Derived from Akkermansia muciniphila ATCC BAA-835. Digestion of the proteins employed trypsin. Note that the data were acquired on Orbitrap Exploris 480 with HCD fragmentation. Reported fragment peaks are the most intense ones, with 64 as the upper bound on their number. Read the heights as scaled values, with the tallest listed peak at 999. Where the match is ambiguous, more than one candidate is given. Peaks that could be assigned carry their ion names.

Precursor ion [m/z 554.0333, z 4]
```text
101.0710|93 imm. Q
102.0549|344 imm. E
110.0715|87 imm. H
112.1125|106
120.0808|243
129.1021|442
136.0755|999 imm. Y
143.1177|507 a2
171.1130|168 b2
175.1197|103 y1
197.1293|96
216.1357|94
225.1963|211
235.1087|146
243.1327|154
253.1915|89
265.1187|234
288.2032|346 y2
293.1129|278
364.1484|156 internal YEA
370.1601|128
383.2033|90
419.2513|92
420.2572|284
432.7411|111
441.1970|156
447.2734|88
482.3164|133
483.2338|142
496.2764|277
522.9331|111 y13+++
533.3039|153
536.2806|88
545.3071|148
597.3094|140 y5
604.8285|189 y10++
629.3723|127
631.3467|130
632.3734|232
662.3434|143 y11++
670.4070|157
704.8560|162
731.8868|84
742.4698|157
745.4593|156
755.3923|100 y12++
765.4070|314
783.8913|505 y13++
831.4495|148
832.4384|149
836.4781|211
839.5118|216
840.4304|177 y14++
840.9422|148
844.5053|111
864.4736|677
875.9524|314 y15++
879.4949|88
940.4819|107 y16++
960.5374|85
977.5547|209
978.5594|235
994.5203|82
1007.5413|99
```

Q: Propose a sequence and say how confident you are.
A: AVYEALGWDVRQIDGHDIR, probability 99%

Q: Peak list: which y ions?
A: y1, y2, y5, y10, y11, y12, y13, y14, y15 and y16.

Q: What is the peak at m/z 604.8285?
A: Peak at m/z 604.8285, assigned y10++: the last 10 residues (VRQIDGHDIR), charge 2+.